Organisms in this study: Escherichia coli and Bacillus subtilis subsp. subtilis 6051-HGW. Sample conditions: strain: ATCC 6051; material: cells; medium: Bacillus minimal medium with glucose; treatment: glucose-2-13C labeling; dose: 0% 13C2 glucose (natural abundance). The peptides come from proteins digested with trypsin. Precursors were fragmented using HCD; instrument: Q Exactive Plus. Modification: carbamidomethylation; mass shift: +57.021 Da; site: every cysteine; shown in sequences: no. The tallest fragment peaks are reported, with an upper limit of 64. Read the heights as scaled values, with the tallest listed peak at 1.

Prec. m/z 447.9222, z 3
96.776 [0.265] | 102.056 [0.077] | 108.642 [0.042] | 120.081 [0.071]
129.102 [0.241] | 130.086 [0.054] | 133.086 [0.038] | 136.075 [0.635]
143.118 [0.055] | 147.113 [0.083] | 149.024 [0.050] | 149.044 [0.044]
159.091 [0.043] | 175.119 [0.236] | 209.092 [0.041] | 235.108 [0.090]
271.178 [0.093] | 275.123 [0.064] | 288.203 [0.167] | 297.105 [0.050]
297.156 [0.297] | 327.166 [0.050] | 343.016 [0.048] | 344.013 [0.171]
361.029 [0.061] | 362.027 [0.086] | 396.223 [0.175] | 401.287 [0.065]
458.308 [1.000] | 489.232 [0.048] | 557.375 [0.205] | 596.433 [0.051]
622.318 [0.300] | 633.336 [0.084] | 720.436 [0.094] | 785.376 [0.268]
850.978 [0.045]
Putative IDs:
* VPAQPEYVGIIR (almost certain)
Modifications: none
Molecular formula: C62H100N16O17
Explained intensity: 67%
Source protein: Serine-protein kinase RsbW (rsbW, P17904)
Organism: Bacillus subtilis
Order taken from the database: V1-Q4, P5-E6
Fragment matches:
imm E: 102.056
imm Y: 136.075
y1: 175.119
y2-NH3: 271.178
y2: 288.203
internal PAQ: 297.156
b4: 396.223
y3: 401.287
y4: 458.308
internal PEYV: 489.232
y5: 557.375
b6: 622.318
y6: 720.436
b7: 785.376